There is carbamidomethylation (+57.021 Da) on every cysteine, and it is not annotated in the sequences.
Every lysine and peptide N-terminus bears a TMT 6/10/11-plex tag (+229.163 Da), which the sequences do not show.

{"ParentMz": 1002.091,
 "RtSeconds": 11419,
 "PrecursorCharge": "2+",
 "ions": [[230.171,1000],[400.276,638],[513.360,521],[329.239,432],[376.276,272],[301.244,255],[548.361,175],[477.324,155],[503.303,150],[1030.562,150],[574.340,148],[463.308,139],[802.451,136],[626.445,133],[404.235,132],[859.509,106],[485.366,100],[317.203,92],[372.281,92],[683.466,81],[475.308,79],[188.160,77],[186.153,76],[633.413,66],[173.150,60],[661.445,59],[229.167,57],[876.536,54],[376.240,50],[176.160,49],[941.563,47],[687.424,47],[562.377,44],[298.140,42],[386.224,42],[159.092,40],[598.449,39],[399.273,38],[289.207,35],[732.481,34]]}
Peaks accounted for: y1 +K at 376.28, y2 +T at 477.32, y3 +A at 548.36, y4 +I at 661.45, y5 +A at 732.48, y7 +GS at 876.54, y14 2+ at 802.45, b1 +V at 329.24, b2 +A at 400.28, b3 +L at 513.36, b4 +I at 626.45, b5 +G at 683.47, b8 +SGN at 941.56, y7-NH3 at 859.51, a1 at 301.24, a2 at 372.28, a3 at 485.37, a4 at 598.45, imm(W) at 159.09, intact tag at 230.17
Peptide matches:
* VALIGSGNWGSAIATK	very high, 99%
Chemical formula: C85[13C]8H153N21[15N]2O25 | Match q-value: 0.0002 | Measured neutral mass: 2002.167 Da | Order not fixed by the main ion series: S6-N8, G10-S11

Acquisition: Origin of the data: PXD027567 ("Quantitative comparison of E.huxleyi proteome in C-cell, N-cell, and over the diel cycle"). The biological material was derived from Emiliania huxleyi. Digested with trypsin. MS instrument: Q Exactive HF | fragmentation: HCD.